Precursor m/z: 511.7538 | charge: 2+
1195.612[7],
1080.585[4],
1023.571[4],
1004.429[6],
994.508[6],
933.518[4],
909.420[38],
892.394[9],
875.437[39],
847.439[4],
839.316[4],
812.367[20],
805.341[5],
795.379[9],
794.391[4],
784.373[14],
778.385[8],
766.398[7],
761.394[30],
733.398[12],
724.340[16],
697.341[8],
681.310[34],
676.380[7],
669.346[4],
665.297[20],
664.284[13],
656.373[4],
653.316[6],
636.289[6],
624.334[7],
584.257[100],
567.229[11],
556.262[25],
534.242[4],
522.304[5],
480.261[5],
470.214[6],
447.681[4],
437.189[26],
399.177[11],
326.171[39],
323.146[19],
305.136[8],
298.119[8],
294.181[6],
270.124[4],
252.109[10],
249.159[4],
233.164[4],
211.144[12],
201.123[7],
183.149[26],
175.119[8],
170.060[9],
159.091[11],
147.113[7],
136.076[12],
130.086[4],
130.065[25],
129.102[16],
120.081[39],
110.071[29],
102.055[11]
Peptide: IPDFDM[Oxidation]IR
Conf.: 65%
Observed mass: 1021.493 Da
Ions assigned: 120.081 (imm(F)), 175.119 (y1), 183.149 (a2), 211.144 (b2), 326.171 (b3), 697.341 (y5), 812.367 (y6), 892.394 (y7-NH3), 909.420 (y7)

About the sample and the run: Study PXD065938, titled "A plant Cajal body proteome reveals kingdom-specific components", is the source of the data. The sample derives from Nicotiana benthamiana. Recorded for this sample: material: leaf nuclear fractions and isolated Cajal bodies; extract: fluorescence-activated sorted nuclei and particles, crosslink reversed; method: label-free, Orbitrap Exploris 480, top20 HCD; pooled peak list. Protease used: trypsin. Processing: isotope clusters collapsed and converted to charge 1; other peaks left as measured.